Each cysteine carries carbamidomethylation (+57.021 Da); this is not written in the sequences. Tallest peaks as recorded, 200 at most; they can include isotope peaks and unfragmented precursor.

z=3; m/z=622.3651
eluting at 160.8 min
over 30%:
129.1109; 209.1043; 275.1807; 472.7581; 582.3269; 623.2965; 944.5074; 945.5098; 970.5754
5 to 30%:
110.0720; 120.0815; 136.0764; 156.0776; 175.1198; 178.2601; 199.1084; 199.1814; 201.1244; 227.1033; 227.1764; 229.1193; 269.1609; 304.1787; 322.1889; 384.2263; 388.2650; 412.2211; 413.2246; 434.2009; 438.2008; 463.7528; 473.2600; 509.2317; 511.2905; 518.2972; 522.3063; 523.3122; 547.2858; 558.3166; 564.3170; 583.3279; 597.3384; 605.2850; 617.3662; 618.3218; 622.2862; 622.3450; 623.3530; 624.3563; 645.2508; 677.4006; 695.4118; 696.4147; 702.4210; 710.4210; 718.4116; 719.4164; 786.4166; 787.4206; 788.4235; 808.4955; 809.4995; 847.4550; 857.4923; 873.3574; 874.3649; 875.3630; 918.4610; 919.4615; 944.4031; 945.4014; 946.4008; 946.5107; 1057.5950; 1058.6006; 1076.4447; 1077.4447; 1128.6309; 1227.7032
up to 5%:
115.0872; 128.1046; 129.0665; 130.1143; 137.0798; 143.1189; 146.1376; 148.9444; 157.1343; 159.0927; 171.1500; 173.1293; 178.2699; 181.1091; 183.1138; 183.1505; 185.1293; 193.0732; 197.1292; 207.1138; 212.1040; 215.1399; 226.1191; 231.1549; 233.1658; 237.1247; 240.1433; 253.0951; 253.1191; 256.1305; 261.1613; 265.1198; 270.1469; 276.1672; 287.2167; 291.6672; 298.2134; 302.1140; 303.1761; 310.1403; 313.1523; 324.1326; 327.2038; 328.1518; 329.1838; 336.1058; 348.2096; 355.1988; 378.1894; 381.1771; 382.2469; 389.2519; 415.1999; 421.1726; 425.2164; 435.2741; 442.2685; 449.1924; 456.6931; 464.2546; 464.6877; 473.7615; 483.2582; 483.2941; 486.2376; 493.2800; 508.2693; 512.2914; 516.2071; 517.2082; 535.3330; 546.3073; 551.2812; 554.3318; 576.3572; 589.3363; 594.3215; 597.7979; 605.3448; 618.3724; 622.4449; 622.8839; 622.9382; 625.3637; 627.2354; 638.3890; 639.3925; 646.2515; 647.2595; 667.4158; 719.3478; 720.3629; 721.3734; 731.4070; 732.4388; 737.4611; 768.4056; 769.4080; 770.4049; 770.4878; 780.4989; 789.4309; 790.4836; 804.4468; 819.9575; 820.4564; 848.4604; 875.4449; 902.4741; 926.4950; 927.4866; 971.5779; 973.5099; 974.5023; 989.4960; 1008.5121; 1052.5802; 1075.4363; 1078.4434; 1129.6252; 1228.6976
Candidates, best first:
#1 LLPGTGVVAIPETVELTR (99%)
PTMs: none | Elemental formula: C84H145N21O26 | Calculated mass: 1864.0670 Da | Precursor mass error: +3.5 ppm | Backbone bonds with an ion: 12 of 17 | Taxon: Rhizobium etli | Precursor neutral mass: 1864.073 Da
Marked peaks: 175.12 (y1) | 199.18 (a2) | 227.18 (b2) | 256.13 (PGT internal) | 276.17 (y2) | 310.14 (PET-H2O internal) | 313.15 (PGTG internal) | 327.20 (GVVA internal) | 328.15 (PET internal) | 389.25 (y3) | 412.22 (PGTGV internal) | 413.22 (PGTGV internal 13C) | 463.75 (y8-H2O++) | 464.25 (y8-H2O++ 13C) | 472.76 (y8++) | 473.26 (y8++ 13C) | 473.76 (y8++ 13C2) | 511.29 (PGTGVV internal) | 512.29 (PGTGVV internal 13C) | 518.30 (y4) | 605.34 (y11-H2O++) | 617.37 (y5) | 618.37 (y5 13C) | 638.39 (b7) | 639.39 (b7 13C) | 718.41 (y6) | 719.42 (y6 13C) | 737.46 (b8) | 780.50 (a9) | 790.48 (b9-H2O) | 808.50 (b9) | 809.50 (b9 13C) | 819.96 (y16++) | 820.46 (y16++ 13C) | 847.46 (y7) | 848.46 (y7 13C) | 926.50 (y8-H2O) | 927.49 (y8-NH3) | 944.51 (y8) | 945.51 (y8 13C) | 946.51 (y8 13C2) | 1057.60 (y9) | 1058.60 (y9 13C) | 1128.63 (y10) | 1129.63 (y10 13C) | 1227.70 (y11) | 1228.70 (y11 13C)

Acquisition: Sampled organism(s): Rhizobium etli CFN 42. Conditions of this sample: strain: CFN42; material: bacteroids from root nodules; setting: symbiosis with Phaseolus vulgaris; time: 18 days post-inoculation. Proteins were proteolysed with trypsin. MS2 spectra: HCD, acquired on LTQ.